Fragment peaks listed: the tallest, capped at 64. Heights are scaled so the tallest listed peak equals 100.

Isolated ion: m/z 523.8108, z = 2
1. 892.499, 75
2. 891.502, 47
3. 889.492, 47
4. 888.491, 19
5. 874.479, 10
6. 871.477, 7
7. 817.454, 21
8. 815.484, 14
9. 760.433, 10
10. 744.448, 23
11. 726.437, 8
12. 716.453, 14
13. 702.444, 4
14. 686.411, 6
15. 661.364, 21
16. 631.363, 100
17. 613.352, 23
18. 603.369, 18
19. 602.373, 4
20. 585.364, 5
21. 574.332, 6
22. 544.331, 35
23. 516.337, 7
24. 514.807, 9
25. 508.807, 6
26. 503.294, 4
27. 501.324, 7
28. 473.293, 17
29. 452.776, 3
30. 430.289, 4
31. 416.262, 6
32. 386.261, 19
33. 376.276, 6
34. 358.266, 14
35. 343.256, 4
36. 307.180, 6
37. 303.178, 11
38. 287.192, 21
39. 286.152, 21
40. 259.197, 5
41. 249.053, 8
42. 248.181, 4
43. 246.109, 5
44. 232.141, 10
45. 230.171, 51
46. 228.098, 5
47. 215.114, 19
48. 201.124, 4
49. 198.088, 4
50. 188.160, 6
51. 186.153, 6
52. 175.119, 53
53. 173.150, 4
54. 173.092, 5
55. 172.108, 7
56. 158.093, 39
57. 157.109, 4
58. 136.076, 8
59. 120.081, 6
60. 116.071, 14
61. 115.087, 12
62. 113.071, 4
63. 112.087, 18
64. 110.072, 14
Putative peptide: [TMT6plex]-GVSASIAGR
Chance of being right: 0.99
Formula: C41[13C]4H80N13[15N]O14 | Calculated monoisotopic mass: 1045.6083 Da | Mass error: -1.2 ppm | Share of listed intensity explained: 62% | Protein's organism: Drosophila melanogaster | Order not fixed by the main ion series: none
Peak labels: {"imm R-17": 112.09, "y1-18": 157.11, "y1-17": 158.09, "y1": 175.12, "int. SI": 201.12, "y2-17": 215.11, "int. SAS-18": 228.10, "tag ion": 230.17, "y2": 232.14, "int. SAS": 246.11, "a1": 259.20, "y3-17": 286.15, "b1": 287.19, "y3": 303.18, "a2": 358.27, "b2": 386.26, "y4": 416.26, "b3": 473.29, "y5": 503.29, "precursor-18^2": 514.81, "a4": 516.34, "b4": 544.33, "y6": 574.33, "a5": 603.37, "b5-18": 613.35, "b5": 631.36, "y7": 661.36, "a6": 716.45, "b6-18": 726.44, "b6": 744.45, "y8": 760.43, "b7": 815.48}

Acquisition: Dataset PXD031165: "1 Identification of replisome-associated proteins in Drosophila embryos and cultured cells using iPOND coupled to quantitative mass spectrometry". The sample comes from Drosophila melanogaster. Conditions of this sample: extract: iPOND streptavidin pull-down of EdU-labelled nascent chromatin; multiplexed conditions: EdU pulse and thymidine chase replicates. Digestion protease: trypsin. Fragmentation was carried out by HCD.